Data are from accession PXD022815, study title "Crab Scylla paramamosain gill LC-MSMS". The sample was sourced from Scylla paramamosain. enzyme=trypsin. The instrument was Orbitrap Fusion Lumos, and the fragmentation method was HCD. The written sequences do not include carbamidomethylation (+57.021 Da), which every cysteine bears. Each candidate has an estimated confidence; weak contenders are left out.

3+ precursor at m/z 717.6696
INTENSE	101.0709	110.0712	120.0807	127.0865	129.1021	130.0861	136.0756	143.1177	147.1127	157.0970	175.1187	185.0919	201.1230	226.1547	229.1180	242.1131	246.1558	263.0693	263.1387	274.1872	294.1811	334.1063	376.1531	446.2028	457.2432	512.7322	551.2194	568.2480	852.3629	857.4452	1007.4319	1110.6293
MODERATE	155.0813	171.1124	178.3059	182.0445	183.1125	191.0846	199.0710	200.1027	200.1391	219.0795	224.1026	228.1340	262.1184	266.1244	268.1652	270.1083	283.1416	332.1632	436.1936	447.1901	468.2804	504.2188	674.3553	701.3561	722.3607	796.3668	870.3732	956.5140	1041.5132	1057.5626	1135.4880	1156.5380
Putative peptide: LDM[+15.9949]ALPSGGHDFATHQYFK [near certain, 99%]
PTMs: oxidation on M3 | Error: -1.0 ppm | Intensity explained: 40% | Bonds covered: 10 of 18 | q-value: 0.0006 | Source protein: Fibrinogen C-terminal domain-containing protein (O3P69_015306, A0AAW0T5P5) | Position in protein: 241-259 | Protein's organism: Scylla paramamosain | Neutral mass: 2149.987 Da
Labelled peaks: {"101.0709": "Q immonium", "110.0712": "H immonium", "120.0807": "F immonium", "129.1021": "y1-H2O", "130.0861": "y1-NH3", "136.0756": "Y immonium", "147.1127": "y1", "201.1230": "a2", "224.1026": "internal-PSG-H2O", "229.1180": "b2", "242.1131": "internal-PSG", "294.1811": "y2", "332.1632": "internal-M[+15.9949]AL", "334.1063": "internal-DM[+15.9949]A", "376.1531": "b3", "436.1936": "internal-PSGGH", "447.1901": "b4", "457.2432": "y3", "551.2194": "internal-PSGGHD", "722.3607": "y5", "796.3668": "y14^2", "1041.5132": "y8", "1156.5380": "y9"}